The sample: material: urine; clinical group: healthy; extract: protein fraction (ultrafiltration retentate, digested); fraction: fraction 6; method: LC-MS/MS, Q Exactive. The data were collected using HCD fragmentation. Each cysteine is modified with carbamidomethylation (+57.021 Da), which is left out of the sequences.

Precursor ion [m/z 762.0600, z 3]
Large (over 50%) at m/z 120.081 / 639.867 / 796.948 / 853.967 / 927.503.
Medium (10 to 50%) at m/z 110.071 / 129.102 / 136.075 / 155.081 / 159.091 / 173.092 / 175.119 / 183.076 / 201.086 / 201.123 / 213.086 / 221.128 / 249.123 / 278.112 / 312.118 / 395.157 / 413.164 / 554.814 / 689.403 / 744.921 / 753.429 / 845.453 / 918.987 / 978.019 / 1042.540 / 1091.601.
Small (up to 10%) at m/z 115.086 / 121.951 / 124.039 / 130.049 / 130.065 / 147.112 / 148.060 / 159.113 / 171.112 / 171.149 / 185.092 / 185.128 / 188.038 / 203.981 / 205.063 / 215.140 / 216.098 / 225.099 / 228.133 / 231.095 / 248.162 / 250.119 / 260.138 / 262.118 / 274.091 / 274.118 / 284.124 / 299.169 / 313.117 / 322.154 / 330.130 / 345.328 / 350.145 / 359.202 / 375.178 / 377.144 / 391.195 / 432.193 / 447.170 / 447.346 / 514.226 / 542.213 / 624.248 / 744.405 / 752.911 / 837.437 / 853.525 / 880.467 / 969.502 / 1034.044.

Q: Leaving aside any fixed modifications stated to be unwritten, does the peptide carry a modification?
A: No modification to report.

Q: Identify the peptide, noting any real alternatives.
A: EAETFNSQVGLPILYFSGRR
P(correct): 99%

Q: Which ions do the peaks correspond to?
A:
ion	m/z
imm(F)	120.081
imm(Y)	136.075
GL internal	171.112
a2	173.092
y1	175.119
b2-H2O	183.076
b2	201.086
ET-H2O internal	213.086
SQ internal	216.098
TF-CO internal	221.128
QV internal	228.133
ET internal	231.095
TF internal	249.123
FN internal	262.118
b3-H2O	312.118
b3	330.130
b4-H2O	413.164
y9²⁺	554.814
y11²⁺	639.867
y12²⁺	689.403
y13-NH3²⁺	744.921
y13²⁺	753.429
y14²⁺	796.948
y15-NH3²⁺	845.453
y15²⁺	853.967
y7-H2O	880.467
y16-NH3²⁺	918.987
y16²⁺	927.503
y17-NH3²⁺	969.502
y17²⁺	978.019
y18-NH3²⁺	1034.044
y18²⁺	1042.540
y9-NH3	1091.601

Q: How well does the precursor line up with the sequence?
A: Error -2.9 ppm vs. calculated m/z 762.0622.

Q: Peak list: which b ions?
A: b2 and b3.

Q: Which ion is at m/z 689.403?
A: m/z 689.403 is assigned as y12²⁺, that is, the last 12 residues (VGLPILYFSGRR), charge 2+.

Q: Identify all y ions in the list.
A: y1, y9, y11, y12, y13, y14, y15, y16, y17 and y18.